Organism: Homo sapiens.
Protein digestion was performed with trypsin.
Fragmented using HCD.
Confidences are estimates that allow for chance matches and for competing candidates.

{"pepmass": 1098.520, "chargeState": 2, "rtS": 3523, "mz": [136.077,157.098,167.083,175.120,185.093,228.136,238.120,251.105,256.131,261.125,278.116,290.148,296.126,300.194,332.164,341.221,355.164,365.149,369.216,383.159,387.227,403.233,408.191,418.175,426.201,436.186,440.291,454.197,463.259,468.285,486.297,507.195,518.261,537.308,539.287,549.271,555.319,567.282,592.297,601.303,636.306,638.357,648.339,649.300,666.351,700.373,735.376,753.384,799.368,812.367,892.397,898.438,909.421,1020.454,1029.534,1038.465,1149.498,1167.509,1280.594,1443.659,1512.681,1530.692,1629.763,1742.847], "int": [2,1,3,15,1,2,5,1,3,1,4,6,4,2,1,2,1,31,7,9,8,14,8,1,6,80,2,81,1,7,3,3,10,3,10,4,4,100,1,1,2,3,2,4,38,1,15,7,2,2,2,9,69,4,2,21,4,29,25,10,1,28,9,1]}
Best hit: [Gln->pyro-Glu]-QSPSALVSYIEEPYMDIDR
Estimated confidence: 99%
PTMs: cyclisation to pyroglutamate on the N-terminus; Monoisotopic mass: 2195.0093 Da; Share of listed intensity explained: 95%; Backbone bonds with an ion: 16 of 18; Precursor neutral mass: 2195.025 Da; Order not fixed by the main ion series: Q1-P3
Peak identities: immonium Y 136.08; int. SP-28 157.10; int. SP-18 167.08; y1 175.12; int. SP 185.09; int. PSA-18 238.12; int. SY 251.11; int. PSA 256.13; int. PY 261.13; b3-18 278.12; y2 290.15; b3 296.13; int. LVS 300.19; a4 355.16; b4-18 365.15; int. PSAL 369.22; b4 383.16; y3 403.23; a5 426.20; b5-18 436.19; b5 454.20; int. LVSY 463.26; int. PSALV 468.29; int. PYMD 507.20; y4 518.26; a6 539.29; b6-18 549.27; int. PSALVS 555.32; b6 567.28; a7 638.36; b7-18 648.34; y5 649.30; b7 666.35; b8-18 735.38; b8 753.38; y6 812.37; y7-17 892.40; b9-18 898.44; y7 909.42; y8-18 1020.45; b10 1029.53; y8 1038.47; y9-18 1149.50; y9 1167.51; y10 1280.59; y11 1443.66; y12-18 1512.68; y12 1530.69; y13 1629.76; y14 1742.85